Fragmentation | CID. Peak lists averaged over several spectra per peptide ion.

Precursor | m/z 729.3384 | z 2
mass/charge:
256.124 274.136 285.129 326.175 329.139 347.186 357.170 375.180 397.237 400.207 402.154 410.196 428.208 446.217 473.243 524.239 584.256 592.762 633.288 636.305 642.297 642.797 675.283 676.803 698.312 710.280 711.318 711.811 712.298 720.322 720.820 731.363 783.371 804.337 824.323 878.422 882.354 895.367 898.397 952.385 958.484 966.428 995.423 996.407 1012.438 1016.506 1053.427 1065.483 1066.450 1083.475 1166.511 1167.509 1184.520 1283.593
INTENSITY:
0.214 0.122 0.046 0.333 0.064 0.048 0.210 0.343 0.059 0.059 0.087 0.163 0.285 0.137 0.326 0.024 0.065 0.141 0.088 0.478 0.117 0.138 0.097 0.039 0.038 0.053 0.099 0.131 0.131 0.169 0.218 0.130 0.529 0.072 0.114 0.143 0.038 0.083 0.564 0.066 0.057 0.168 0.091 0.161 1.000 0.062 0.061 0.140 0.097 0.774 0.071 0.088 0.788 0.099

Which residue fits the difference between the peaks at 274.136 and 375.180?
Measured gap 101.044 versus residue mass 101.048: a match to threonine (T).

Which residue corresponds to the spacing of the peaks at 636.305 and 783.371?
The step is 147.066; phenylalanine (F) has residue mass 147.068 and matches it.

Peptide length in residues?
13 residues long.

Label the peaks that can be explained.
326.175 y3 +HGL; 473.243 y4 +F; 636.305 y5 +Y; 783.371 y6 +F; 898.397 y7 +D; 1012.438 y8 +N; 1083.475 y9 +A; 1184.520 y10 +T; 592.762 y10 2+; 1283.593 y11 +V; 642.297 y11 2+; 274.136 b3 +SSV; 375.180 b4 +T; 446.217 b5 +A; 675.283 b7 +ND; 1066.450 y9-NH3; 1166.511 y10-H2O; 584.256 y10-NH3 2+; 633.288 y11-H2O 2+; 676.803 y12-H2O 2+; 256.124 b3-H2O; 357.170 b4-H2O; 428.208 b5-H2O; 804.337 b8-H2O; 347.186 a4; 720.322 precursor-H2O 2+; 720.820 precursor-NH3 2+; 285.129 internal FH; 402.154 internal TAND; 642.797 y11 2+ isotope; 1167.509 y10-H2O isotope

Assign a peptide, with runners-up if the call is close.
  SSVTANDFYFHGL (confident, 99%)

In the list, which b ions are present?
b3, b4, b5 and b7.

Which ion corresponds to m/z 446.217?
At m/z 446.217: b5, corresponding to the first 5 residues (SSVTA), charge 1+.

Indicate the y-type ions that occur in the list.
y3, y4, y5, y6, y7, y8, y9, y10 and y11.